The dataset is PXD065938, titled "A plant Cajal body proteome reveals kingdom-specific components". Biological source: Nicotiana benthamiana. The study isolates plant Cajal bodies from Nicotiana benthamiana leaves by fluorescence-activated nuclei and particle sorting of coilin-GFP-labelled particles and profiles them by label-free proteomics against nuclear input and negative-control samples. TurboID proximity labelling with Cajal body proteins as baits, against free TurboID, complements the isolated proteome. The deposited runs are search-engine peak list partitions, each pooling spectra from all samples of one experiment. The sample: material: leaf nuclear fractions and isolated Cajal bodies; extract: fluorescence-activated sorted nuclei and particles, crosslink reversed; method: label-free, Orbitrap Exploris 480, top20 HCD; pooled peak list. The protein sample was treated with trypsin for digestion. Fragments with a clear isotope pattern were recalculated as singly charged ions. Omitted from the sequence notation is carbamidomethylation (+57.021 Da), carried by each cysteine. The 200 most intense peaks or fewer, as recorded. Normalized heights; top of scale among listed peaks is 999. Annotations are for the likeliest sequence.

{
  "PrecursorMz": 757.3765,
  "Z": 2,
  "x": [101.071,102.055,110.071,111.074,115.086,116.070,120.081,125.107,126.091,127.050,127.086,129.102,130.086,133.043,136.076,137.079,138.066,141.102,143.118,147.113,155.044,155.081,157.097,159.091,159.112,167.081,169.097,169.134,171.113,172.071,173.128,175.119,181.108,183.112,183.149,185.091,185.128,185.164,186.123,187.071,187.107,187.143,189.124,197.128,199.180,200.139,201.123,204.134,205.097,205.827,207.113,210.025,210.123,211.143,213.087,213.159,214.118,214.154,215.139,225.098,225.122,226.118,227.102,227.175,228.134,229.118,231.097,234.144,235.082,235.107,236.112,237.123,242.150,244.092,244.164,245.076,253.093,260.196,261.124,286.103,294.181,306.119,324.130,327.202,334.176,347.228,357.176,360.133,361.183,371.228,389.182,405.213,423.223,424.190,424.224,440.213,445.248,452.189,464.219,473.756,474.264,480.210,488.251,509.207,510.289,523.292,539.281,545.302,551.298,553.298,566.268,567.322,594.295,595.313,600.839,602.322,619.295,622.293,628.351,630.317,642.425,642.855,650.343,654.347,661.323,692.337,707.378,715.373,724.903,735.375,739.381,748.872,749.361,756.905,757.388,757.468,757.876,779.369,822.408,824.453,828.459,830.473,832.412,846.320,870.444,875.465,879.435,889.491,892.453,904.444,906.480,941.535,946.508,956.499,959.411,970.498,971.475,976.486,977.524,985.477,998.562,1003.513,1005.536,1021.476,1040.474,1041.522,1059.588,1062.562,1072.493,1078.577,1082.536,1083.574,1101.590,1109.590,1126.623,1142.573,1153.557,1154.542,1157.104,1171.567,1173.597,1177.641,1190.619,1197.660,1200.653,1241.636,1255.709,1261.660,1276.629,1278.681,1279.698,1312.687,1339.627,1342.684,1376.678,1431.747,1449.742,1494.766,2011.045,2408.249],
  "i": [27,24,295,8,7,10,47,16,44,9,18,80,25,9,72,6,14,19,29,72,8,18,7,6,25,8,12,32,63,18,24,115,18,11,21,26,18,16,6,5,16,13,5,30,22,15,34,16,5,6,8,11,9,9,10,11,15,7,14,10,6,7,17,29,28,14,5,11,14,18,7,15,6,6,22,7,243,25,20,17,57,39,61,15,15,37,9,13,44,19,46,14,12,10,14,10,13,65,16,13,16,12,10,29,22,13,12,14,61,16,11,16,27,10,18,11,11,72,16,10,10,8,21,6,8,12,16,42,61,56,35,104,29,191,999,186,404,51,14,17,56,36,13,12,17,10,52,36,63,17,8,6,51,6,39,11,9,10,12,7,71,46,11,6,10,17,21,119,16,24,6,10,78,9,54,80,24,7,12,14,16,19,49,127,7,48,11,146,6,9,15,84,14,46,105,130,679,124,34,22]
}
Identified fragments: 101.071 [imm(Q)], 110.071 [imm(H)], 111.074 [imm(H) isotope], 175.119 [y1+], 225.098 [a2+], 235.082 [b2-H2O+], 253.093 [b2+], 306.119 [b3-H2O+], 324.130 [b3+], 361.183 [y3+], 371.228 [internal-GLLS], 424.190 [a4+], 452.189 [b4+], 474.264 [y4+], 509.207 [b5+], 545.302 [y5+], 594.295 [a6+], 622.293 [b6+], 692.337 [y6+], 707.378 [a7+], 715.373 [y7-CH4SO+], 735.375 [b7+], 779.369 [y7+], 822.408 [b8+], 828.459 [y8-CH4SO+], 892.453 [y8+], 941.535 [y9-CH4SO+], 976.486 [b10-CH4SO+], 998.562 [y10-CH4SO+], 1005.536 [y9+], 1040.474 [b10+], 1062.562 [y10+], 1126.623 [y11-CH4SO+], 1153.557 [b11+], 1173.597 [y11-NH3+], 1190.619 [y11+], 1197.660 [y12-CH4SO+], 1261.660 [y12+], 1312.687 [y13-CH4SO+], 1339.627 [b13+], 1376.678 [y13+]
Likeliest peptide: HDAQGLLSM[Oxidation]AIADR
Confidence: confident, 99%
Error: +2.0 ppm | Explained intensity: 28% | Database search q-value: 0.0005 | Order taken from the database: A12-D13